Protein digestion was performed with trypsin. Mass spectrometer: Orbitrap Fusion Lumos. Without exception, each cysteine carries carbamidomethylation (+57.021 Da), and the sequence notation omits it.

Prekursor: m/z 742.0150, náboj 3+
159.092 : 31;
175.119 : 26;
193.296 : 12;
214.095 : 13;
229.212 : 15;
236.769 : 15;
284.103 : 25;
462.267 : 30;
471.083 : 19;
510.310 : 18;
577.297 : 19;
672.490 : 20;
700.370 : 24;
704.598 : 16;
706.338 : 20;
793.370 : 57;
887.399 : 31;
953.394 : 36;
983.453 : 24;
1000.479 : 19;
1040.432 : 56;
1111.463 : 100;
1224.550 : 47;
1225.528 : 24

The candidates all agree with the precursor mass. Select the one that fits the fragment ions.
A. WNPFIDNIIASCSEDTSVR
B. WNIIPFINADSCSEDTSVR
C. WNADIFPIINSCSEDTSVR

WNPFIDNIIASCSEDTSVR, listed as A.

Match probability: 0.99
Peak annotations:
159.09	W immonium
175.12	y1
284.10	b2-NH3
462.27	y4
577.30	y5
700.37	internal PFIDNI
706.34	y6
793.37	y7
887.40	b7
953.39	y8
983.45	b8-NH3
1000.48	b8
1040.43	y9
1111.46	y10
1224.55	y11